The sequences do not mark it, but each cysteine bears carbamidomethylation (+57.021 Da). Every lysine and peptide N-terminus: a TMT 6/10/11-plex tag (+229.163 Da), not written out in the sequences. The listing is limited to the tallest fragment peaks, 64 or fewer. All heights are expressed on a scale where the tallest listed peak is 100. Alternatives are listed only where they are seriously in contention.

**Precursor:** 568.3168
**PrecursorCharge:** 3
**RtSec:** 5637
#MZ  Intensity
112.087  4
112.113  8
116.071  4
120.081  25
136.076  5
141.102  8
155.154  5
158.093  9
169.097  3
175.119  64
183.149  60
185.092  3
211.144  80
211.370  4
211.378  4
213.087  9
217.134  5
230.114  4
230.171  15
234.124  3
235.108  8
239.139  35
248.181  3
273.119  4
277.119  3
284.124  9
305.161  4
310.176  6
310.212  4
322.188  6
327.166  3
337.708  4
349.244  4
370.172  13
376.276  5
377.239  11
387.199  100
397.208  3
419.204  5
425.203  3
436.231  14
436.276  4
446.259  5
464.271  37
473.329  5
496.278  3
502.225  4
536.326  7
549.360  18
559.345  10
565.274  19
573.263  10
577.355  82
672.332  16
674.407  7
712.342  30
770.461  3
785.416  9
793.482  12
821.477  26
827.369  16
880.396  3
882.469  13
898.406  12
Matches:
  FSLPFPLVADPDR | 99%
Precursor mass error: -0.4 ppm; Explained intensity: 73%; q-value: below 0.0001
Fragment matches:
* 387.199 = y3
* 577.355 = b3
* 211.144 = LP internal
* 175.119 = y1
* 183.149 = LP-28 internal
* 464.271 = b2
* 821.477 = b5
* 120.081 = immonium F
* 549.360 = a3
* 672.332 = y6
* 230.171 = intact tag
* 882.469 = y8
* 370.172 = y3-17
* 793.482 = a5
* 377.239 = b1
* 573.263 = y5
* 559.345 = b3-18
* 213.087 = DP internal
* 158.093 = y1-17
* 284.124 = ADP internal
* 785.416 = y7
* 674.407 = b4
* 446.259 = b2-18
* 112.087 = immonium R-17
* 349.244 = a1
* 436.276 = a2
* 502.225 = y4
* 310.212 = PLV internal
* 273.119 = y2-17
* 185.092 = DP-28 internal
* 496.278 = PLVAD internal

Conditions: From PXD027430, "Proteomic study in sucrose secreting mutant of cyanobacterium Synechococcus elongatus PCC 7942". The sample was taken from Synechococcus elongatus PCC 7942 = FACHB-805. The sample: strain: PCC 7942. Enzyme used for proteolysis: trypsin. For these measurements the instrument was Q Exactive HF.